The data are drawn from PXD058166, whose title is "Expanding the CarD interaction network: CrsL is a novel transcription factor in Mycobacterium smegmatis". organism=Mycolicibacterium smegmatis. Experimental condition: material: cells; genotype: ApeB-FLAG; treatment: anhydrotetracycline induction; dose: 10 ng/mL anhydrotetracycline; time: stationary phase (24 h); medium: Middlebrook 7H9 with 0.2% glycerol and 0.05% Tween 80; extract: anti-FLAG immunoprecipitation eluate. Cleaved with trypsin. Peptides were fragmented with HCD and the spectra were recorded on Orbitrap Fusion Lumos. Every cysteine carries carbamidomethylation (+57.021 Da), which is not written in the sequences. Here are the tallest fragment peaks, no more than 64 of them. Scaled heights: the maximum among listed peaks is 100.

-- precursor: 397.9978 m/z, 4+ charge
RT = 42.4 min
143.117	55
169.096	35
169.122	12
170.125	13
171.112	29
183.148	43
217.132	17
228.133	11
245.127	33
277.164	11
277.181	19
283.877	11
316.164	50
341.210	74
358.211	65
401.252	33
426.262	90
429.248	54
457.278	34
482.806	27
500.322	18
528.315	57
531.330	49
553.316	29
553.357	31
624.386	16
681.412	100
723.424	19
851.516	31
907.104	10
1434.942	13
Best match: APFLVPLGIGAHLRK, very strong, 98%
PTMs: none
Elemental formula: C76H125N21O16
Calculated mass: 1587.9613 Da
Precursor mass error: +0.5 ppm
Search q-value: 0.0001
Source protein: Zn-dependent hydrolase of the beta-lactamase fold-like protein (MSMEI_5488, I7FSV3)
Taxon: Mycolicibacterium smegmatis
Order taken from the database: A1-P2, G8-I9, H12-K15
Annotated peaks: y4 = 553.36; y4^2 = 277.18; y5 +A = 624.39; y6 +G = 681.41; y6^2 = 341.21; y8 +GI = 851.52; y8^2 = 426.26; y9^2 +L = 482.81; y10^2 +P = 531.33; b2 +AP = 169.10; b3 +F = 316.16; b4 +L = 429.25; b5 +V = 528.32; a4 = 401.25; a5 = 500.32; int LG-CO = 143.12; int LG = 171.11; int PF-CO = 217.13; int GIG = 228.13; int PF = 245.13; int PFL = 358.21; int PFLV = 457.28